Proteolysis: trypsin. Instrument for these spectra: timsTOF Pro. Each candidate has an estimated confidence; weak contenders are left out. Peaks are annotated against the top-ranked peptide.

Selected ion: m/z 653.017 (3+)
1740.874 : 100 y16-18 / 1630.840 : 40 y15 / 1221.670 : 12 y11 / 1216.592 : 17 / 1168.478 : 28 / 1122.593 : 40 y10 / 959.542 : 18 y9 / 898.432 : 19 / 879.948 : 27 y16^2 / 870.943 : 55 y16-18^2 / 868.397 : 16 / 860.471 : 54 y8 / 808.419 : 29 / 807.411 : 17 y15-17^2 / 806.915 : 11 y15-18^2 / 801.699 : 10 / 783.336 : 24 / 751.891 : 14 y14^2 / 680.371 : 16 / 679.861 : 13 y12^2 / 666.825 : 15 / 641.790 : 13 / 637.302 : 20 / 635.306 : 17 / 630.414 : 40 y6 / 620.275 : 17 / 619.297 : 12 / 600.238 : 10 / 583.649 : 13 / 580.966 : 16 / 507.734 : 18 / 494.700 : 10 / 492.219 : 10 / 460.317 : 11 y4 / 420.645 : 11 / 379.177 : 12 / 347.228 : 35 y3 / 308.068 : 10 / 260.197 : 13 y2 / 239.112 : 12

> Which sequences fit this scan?
VVQQGSHVYVDDGLISLK, confident

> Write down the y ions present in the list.
y2, y3, y4, y6, y8, y9, y10, y11, y12, y14, y15 and y16.

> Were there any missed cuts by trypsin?
No missed sites.